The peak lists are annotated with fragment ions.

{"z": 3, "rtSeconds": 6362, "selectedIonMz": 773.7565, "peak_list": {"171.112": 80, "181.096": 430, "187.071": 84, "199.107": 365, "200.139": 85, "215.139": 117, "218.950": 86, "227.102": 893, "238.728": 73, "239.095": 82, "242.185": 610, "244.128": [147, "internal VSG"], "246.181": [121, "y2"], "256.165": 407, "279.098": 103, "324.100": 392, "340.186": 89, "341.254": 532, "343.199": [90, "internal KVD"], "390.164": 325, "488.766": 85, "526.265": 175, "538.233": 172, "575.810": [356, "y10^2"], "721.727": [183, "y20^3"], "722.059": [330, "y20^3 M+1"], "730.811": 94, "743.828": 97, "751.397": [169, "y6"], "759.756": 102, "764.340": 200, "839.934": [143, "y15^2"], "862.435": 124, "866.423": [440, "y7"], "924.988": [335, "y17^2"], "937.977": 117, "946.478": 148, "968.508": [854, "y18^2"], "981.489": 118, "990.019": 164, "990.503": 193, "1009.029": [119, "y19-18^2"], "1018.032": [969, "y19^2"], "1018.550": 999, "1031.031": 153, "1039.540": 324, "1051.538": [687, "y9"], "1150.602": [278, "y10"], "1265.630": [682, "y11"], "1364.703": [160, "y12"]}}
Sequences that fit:
1. [+43.0058]-IKVSGLGEKVDVGKDQEFTVK [0.98]
Formula: C102H171N27O34
Calculated mass: 2318.2482 Da
Error: -0.2 ppm
Cleavages seen: 12 of 20
Protein: Filamin-A (FLNA, P21333)
Taxon: Homo sapiens
Order not shown by the fragments: G5-L6, G7-K9, G13-K14, Q16-T19, V20-K21

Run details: The sample derives from Homo sapiens. Sample conditions: material: saphenous vein tissue; clinical group: varicose vein; extract: 4 M guanidine hydrochloride extract. Digestion: trypsin. Peptide fragmentation: HCD.